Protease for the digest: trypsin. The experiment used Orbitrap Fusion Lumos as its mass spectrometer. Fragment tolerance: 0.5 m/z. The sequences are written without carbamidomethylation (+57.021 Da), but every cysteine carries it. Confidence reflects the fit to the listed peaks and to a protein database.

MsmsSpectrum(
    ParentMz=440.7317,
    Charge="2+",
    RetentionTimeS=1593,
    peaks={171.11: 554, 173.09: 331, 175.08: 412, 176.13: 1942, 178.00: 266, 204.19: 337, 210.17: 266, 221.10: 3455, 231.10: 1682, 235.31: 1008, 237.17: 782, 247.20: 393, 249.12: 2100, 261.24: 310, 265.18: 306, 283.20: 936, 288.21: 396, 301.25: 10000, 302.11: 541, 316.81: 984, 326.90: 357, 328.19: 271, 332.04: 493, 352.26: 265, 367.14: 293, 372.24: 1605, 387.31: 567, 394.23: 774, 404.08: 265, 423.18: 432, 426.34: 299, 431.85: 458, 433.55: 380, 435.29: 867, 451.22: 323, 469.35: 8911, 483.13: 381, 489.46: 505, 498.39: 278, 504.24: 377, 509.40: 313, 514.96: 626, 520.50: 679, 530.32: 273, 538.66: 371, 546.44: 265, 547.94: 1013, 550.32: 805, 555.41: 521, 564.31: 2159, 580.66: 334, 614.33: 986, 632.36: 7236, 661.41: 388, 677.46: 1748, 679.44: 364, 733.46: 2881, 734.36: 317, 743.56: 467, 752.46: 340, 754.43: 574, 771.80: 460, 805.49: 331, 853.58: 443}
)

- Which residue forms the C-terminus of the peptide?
  The residue is lysine (K).

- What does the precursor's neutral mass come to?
  In daltons, 879.449, from (m/z − 1.00728) × 2.

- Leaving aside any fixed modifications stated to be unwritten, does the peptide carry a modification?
  No reportable modification.

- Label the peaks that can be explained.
  y3: 301.25
y5: 469.35
y6: 632.36
a2: 221.10
y7: 733.46
b2: 249.12
b6: 677.46
b2-H2O: 231.10
y4: 372.24
y5(2+): 235.31
y6(2+): 316.81
y3-H2O: 283.20
b3-H2O: 394.23
y2: 204.19
b4: 509.40

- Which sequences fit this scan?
  FTYPAPGK 99%